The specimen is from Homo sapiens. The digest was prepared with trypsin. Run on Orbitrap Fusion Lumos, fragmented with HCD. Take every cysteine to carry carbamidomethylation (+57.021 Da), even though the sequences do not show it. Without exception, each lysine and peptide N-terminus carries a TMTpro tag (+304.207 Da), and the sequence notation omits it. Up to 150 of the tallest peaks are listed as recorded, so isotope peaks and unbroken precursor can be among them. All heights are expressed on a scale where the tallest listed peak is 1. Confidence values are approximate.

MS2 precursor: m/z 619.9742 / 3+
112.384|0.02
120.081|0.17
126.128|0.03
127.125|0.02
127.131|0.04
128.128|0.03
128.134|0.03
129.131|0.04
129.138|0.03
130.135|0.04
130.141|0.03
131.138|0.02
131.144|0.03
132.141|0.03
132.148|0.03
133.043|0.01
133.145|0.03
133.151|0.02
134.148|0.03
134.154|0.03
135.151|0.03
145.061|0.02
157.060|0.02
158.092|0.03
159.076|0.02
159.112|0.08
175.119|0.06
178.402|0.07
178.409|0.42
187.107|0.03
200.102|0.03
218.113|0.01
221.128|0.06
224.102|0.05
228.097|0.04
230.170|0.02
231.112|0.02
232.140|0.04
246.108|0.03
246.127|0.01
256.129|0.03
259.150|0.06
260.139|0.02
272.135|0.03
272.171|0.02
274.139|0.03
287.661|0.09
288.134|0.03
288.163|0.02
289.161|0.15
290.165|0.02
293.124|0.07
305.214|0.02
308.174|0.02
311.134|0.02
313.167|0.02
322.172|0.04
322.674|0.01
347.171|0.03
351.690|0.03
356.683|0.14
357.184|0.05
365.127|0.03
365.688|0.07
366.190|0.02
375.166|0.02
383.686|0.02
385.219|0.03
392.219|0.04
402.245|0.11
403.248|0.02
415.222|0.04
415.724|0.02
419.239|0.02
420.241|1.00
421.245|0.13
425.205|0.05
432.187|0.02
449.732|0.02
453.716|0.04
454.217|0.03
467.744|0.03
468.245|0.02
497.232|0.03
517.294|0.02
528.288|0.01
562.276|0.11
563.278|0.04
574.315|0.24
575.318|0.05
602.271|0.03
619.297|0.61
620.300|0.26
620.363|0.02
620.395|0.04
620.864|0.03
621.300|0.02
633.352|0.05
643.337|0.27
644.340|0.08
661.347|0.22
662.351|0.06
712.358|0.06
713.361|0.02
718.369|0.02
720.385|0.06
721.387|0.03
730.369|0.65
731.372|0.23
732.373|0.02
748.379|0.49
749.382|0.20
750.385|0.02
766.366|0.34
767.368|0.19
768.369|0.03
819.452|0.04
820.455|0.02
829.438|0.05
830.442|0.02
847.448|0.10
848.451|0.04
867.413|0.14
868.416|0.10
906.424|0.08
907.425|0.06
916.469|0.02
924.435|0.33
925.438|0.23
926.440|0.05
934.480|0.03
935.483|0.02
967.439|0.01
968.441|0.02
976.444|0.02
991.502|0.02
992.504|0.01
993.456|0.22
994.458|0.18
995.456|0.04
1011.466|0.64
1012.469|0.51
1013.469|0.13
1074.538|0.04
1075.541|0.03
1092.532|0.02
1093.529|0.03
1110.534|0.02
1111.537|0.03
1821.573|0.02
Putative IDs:
1. DPGSSVSGTFGCLGGR: near certain, 99%
Molecular formula: C71[13C]7H125N21[15N]2O27S
Calculated monoisotopic mass: 1856.9012 Da
Intensity explained: 76%
Bonds covered: 14 of 15
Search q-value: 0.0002
Source protein: Netrin receptor UNC5B (UNC5B, Q8IZJ1)
Position in protein: 540-555
Species: Homo sapiens
Peak labels:
120.08: immonium F
126.13: reporter
127.13: reporter
127.13: reporter
128.13: reporter
128.13: reporter
129.13: reporter
129.14: reporter
130.14: reporter
130.14: reporter
131.14: reporter
131.14: reporter
132.14: reporter
132.15: reporter
133.04: immonium C(cam)
133.15: reporter
133.15: reporter
134.15: reporter
134.15: reporter
135.15: reporter
145.06: GS internal
158.09: y1-17
159.08: GT internal
159.11: SV-28 internal
175.12: y1
187.11: SV internal
228.10: SGT-18 internal
232.14: y2
246.11: SGT internal
256.13: SSV-18 internal
272.14: y3-17
274.14: SSV internal
289.16: y3
290.17: y3 iso1
305.21: whole tag
365.13: FGC internal
383.69: y7^2+
385.22: y4-17
402.25: y4
403.25: y4 iso1
420.24: b1
421.25: b1 iso1
425.21: y8-18^2+
453.72: y9-18^2+
454.22: y9-18^2+ iso1
497.23: y10-18^2+
517.29: b2
562.28: y5
563.28: y5 iso1
574.32: b3
575.32: b3 iso1
602.27: y6-17
633.35: a4
643.34: b4-18
644.34: b4-18 iso1
661.35: b4
662.35: b4 iso1
720.39: a5
721.39: a5 iso1
730.37: b5-18
731.37: b5-18 iso1
732.37: b5-18 iso2
748.38: b5
749.38: b5 iso1
750.39: b5 iso2
766.37: y7
767.37: y7 iso1
768.37: y7 iso2
819.45: a6
820.46: a6 iso1
829.44: b6-18
830.44: b6-18 iso1
847.45: b6
848.45: b6 iso1
867.41: y8
868.42: y8 iso1
906.42: y9-18
907.43: y9-18 iso1
916.47: b7-18
924.44: y9
925.44: y9 iso1
926.44: y9 iso2
934.48: b7
935.48: b7 iso1
991.50: b8
992.50: b8 iso1
993.46: y10-18
994.46: y10-18 iso1
995.46: y10-18 iso2
1011.47: y10
1012.47: y10 iso1
1013.47: y10 iso2
1074.54: b9-18
1075.54: b9-18 iso1
1110.53: y11
1111.54: y11 iso1